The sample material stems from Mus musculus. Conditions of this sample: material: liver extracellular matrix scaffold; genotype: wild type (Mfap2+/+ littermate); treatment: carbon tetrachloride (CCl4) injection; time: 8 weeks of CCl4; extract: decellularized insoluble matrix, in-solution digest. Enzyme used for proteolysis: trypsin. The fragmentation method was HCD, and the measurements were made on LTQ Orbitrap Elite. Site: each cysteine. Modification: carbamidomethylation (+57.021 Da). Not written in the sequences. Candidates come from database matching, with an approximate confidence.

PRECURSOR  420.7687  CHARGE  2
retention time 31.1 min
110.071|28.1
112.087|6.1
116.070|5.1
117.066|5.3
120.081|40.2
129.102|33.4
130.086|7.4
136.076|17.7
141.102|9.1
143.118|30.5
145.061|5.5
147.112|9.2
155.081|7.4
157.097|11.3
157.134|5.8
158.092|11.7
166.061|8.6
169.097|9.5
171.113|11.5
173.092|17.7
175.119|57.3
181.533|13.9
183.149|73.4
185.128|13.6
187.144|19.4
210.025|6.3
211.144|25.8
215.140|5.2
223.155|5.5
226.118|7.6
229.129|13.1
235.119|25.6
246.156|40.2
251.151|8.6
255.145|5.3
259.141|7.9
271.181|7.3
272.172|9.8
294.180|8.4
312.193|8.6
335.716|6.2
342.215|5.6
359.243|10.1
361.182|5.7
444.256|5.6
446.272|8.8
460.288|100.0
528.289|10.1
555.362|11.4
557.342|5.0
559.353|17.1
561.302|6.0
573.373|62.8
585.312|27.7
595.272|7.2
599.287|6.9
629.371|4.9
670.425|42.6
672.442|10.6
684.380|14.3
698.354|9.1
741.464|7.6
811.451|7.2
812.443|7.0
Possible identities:
1) VAPLTIAR (confident)
Intensity explained: 42%; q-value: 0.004; Protein match: Collagen alpha-3(VI) chain (Col6a3, E9PWQ3); Cleavage: one end was not made by the enzyme; Stretches of unproven order: none
Assignments: y1 = 175.119; y2 = 246.156; y3 = 359.243; y4 = 460.288; y5 = 573.373; y6 = 670.425; y6++ = 335.716; y7 = 741.464; b2 = 171.113; y1-NH3 = 158.092; y2-NH3 = 229.129; y3-NH3 = 342.215; y5-H2O = 555.362; a2 = 143.118; internal PLT-H2O = 294.180; internal PLT = 312.193; R-NH3 immonium = 112.087